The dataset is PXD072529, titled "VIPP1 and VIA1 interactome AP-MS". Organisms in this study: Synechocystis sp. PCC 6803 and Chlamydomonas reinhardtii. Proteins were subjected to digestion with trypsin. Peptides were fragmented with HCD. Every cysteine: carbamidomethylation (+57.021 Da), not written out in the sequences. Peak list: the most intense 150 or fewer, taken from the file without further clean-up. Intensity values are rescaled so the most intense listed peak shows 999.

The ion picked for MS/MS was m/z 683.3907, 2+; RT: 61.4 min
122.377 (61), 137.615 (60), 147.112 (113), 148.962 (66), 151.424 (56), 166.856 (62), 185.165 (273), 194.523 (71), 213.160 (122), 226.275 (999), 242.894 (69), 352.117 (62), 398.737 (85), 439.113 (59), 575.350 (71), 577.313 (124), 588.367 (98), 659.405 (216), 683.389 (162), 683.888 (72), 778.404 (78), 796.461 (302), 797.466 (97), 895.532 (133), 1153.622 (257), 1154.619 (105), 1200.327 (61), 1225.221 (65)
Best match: LVEEVHALSAGLK (0.99)
PTMs: none
Monoisotopic mass: 1364.7664 Da
Share of listed intensity explained: 56%
Protein: Acyl-coenzyme A oxidase (CHLRE_05g232002v5, A0A2K3DRX6)
Taxon: Chlamydomonas reinhardtii
Order not fixed by the main ion series: L1-V2, L8-L12
Peak labels: y1 = 147.112, y6 = 588.367, y7 = 659.405, y8 = 796.461, y8++ = 398.737, y9 = 895.532, y11 = 1153.622, y11++ = 577.313, b2 = 213.160, b7 = 778.404, a2 = 185.165, p++ = 683.389, p++ isotope = 683.888, y8 isotope = 797.466, y11 isotope = 1154.619